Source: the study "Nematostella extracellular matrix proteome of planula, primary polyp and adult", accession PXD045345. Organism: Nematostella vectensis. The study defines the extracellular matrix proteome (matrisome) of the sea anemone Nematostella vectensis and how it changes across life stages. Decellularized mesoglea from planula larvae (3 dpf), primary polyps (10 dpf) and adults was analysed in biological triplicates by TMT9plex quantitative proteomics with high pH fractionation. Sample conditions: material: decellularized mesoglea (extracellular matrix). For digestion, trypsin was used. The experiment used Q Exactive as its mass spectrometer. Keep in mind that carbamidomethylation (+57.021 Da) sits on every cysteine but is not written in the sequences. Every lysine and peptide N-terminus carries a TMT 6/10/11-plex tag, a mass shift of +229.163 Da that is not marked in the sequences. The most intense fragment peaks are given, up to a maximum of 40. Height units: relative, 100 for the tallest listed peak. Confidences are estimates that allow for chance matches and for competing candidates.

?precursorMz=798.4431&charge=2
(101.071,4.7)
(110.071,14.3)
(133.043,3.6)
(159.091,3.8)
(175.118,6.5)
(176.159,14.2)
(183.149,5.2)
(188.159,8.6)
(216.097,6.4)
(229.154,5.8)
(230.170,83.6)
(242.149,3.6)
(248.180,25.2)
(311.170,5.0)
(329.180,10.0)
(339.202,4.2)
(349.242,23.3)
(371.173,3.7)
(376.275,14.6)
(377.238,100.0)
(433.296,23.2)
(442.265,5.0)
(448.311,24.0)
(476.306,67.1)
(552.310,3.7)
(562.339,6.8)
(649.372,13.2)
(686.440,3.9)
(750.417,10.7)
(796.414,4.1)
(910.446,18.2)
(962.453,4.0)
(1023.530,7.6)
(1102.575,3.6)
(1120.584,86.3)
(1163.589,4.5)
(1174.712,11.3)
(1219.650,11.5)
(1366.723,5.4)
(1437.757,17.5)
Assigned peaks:
* 376.275 = y1+ +K
* 433.296 = y2+ +G
* 562.339 = y3+ +E
* 649.372 = y4+ +S
* 750.417 = y5+ +T
* 910.446 = y6+ +C
* 1023.530 = y7+ +L
* 1120.584 = y8+ +P
* 1219.650 = y9+ +V
* 377.238 = b1+ +F
* 476.306 = b2+ +V
* 686.440 = b4+ +PL
* 1163.589 = b8+
* 1102.575 = y8-H2O+
* 349.242 = a1+
* 448.311 = a2+
* 371.173 = internal-PLC
* 133.043 = Imm-C(cam)
* 230.170 = cleaved tag
Leading candidate: FVPLCTSEGK
ID confidence: probable
Close rivals: n/a
Modified residues: only the fixed ones; Elemental formula: C66[13C]8H120N14[15N]2O20S; Theoretical neutral mass: 1594.8795 Da; Intensity explained: 75%; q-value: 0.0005; Source protein: Thyroglobulin type-1 domain-containing protein (NEMVEDRAFT_v1g113598, A7SCV6); Observed mass: 1594.872 Da